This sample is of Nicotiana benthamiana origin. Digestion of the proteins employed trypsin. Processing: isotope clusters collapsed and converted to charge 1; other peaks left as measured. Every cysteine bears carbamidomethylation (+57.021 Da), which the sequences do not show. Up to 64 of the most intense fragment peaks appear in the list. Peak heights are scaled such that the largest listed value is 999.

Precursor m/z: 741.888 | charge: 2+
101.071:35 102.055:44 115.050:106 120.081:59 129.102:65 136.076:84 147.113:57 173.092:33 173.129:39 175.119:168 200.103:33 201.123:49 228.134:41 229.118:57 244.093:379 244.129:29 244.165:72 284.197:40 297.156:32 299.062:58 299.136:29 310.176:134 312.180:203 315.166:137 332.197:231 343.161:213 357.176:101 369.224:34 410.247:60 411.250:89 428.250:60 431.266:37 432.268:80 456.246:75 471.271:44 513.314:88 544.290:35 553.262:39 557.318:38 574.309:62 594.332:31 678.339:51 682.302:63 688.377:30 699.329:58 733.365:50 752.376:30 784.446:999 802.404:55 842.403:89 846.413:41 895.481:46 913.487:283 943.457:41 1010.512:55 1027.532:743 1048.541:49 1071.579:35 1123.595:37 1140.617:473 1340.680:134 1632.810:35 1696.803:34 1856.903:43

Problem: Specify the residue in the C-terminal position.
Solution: R (arginine).

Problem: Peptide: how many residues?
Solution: 13 residues long.

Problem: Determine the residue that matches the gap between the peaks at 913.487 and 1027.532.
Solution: The spacing of 114.045 matches asparagine (N), whose residue mass is 114.043.

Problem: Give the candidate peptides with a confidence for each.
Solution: GGEVLNEPLYVHR (firm, 99%)

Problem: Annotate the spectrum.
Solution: immonium E (102.055) | b2+ (115.050) | immonium Y (136.076) | y1+ (175.119) | internal-EV-CO (201.123) | internal-LN (228.134) | internal-EV (229.118) | b3+ (244.093) | y2+ (312.180) | a4+ (315.166) | b4+ (343.161) | internal-LNE (357.176) | y3+ (411.250) | a5+ (428.250) | b5+ (456.246) | b6-NH3+ (553.262) | y4+ (574.309) | b7-NH3+ (682.302) | b7+ (699.329) | y6+ (784.446) | y7-H2O+ (895.481) | y7+ (913.487) | y8-NH3+ (1010.512) | y8+ (1027.532) | y9-NH3+ (1123.595) | y9+ (1140.617)

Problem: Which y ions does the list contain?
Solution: y1, y2, y3, y4, y6, y7, y8 and y9.